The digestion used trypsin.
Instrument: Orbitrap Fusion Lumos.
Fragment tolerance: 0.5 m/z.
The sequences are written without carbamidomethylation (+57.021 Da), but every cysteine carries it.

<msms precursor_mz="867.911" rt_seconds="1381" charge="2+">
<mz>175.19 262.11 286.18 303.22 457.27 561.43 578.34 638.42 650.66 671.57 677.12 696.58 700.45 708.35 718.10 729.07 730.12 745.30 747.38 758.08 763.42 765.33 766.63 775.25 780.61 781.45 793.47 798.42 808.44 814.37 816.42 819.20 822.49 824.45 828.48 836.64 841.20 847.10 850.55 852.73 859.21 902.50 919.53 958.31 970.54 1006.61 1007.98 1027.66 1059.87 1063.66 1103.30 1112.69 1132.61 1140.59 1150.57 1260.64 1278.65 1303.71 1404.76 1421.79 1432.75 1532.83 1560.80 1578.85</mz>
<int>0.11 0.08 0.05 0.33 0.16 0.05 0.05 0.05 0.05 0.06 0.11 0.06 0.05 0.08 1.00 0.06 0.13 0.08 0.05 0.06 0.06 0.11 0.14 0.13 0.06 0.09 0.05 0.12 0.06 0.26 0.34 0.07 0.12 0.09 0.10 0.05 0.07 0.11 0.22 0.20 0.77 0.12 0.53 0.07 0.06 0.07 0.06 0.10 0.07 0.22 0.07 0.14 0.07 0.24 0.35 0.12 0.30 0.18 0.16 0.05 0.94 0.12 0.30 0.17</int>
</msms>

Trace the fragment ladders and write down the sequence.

For precursor m/z 867.911 and charge 2+: neutral mass 1733.807 Da.

The y series goes from the C-terminus, and its starting value is water plus a proton (19.018):
y1 175.19: +156.17 = R
y2 303.22: +128.03 = K/Q
y ion 708.35: +405.13 = a gap that this step does not resolve
y ion 765.33: +56.98 = G
y ion 822.49: +57.16 = G
y ion 919.53: +97.04 = P
y ion 1006.61: +87.08 = S
y ion 1063.66: +57.05 = G
y ion 1150.57: +86.91 = S
y ion 1278.65: +128.08 = K/Q
Remaining mass between the last y ion and MH+: 456.16 = a gap that this step does not resolve

b-ion series, N-terminus onward, starting at 1.007 (a proton):
b ion 457.27: +456.26 = a gap that this step does not resolve
b ion 816.42: +359.15 = a gap that this step does not resolve
b ion 970.54: +154.12 = a gap, perhaps G + P
b ion 1027.66: +57.12 = G
b ion 1140.59: +112.93 = L/I
b ion 1303.71: +163.12 = Y
b ion 1432.75: +129.04 = E
b ion 1560.80: +128.05 = K/Q
Last b ion to MH+ minus water: 156.00 = R

The steps fix [456.26 Da](K/Q)SGSPGGLYE(K/Q)R, where a mass stands for residues that they leave open. Mass does not tell L from I, so L stands for either.

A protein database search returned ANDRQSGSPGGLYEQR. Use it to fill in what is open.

456.26: ANDR, 456.208 by calculation
Calculated mass 1733.808 Da; observed 1733.807 Da.

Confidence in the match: 99%
Peak annotations: {"y13++": 718.10, "b14": 1432.75, "precursor-H2O++": 859.21, "y8": 919.53, "y11": 1150.57, "b8": 816.42, "y2": 303.22, "y12": 1278.65, "b15": 1560.80, "b12": 1140.59, "y10": 1063.66, "b13": 1303.71, "b4": 457.27, "a14": 1404.76, "y14-H2O++": 766.63, "y7": 822.49, "y14-NH3 or a15": 1532.83, "y12-H2O": 1260.64, "b8-H2O": 798.42, "y8-NH3": 902.50, "y6": 765.33, "y1": 175.19, "b11": 1027.66, "y5": 708.35, "y9": 1006.61, "y11-H2O": 1132.61, "b10": 970.54, "y2-NH3": 286.18, "y4-NH3": 578.34, "y6-H2O": 747.38}